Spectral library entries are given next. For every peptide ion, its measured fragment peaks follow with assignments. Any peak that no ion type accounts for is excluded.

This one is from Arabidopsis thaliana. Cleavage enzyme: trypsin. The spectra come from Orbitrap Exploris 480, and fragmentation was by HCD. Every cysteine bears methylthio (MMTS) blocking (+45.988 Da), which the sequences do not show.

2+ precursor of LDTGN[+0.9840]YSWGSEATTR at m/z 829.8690
1431.62[803] y13 M+1
1430.62[646] y13
1329.58[1681] y12
1272.55[1777] y11
1157.52[2394] y10
994.46[9999] y9
977.44[392] y9-NH3
907.43[5307] y8
721.35[7060] y7
664.33[1170] y6
577.29[626] y5
484.21[447] b5-H2O
448.25[1226] y4
377.22[581] y3
330.17[481] b3
274.10[784] internal DTG
256.09[647] internal DTG-H2O
251.10[1433] internal YS
229.12[2342] b2
217.08[564] internal DT
201.12[1104] a2
175.12[868] y1
159.08[456] internal TG
136.08[1837] Imm-Y
Probability correct: 0.99